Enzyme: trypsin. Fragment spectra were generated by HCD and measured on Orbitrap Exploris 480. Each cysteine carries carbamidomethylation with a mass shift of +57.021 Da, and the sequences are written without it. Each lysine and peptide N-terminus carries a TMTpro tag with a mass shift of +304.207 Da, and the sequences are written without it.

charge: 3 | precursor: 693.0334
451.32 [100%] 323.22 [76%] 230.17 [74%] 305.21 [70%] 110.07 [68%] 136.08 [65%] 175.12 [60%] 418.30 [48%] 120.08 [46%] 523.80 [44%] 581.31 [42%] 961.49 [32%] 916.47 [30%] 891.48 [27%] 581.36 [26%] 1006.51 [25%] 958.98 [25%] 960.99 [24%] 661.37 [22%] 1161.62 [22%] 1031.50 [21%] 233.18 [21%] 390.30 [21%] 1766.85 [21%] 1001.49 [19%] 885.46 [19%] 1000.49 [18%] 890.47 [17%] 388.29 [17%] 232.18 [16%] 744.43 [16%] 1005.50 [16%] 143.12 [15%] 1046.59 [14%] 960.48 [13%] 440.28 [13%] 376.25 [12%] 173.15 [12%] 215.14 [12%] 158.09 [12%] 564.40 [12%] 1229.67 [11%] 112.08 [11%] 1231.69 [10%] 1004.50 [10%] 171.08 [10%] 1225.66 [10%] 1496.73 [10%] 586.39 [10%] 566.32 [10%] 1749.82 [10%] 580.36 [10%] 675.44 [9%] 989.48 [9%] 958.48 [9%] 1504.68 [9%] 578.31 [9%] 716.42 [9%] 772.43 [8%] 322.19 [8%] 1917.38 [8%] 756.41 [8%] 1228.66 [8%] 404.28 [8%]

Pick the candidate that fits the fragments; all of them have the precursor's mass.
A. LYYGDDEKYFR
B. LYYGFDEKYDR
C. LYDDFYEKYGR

Answer: A
Number of matched b and y ions: 12 for A, 5 for B and 5 for C.

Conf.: 99%
Interpreted peaks:
immonium F: 120.08
immonium Y: 136.08
y1-NH3: 158.09
y1: 175.12
cleaved tag: 305.21
y2: 322.19
a1: 390.30
b1: 418.30
y5^2: 523.80
y6^2: 581.31
b2: 581.36
a3: 716.42
b3: 744.43
b5: 916.47
b6: 1031.50
y5: 1046.59
y6: 1161.62
y9: 1496.73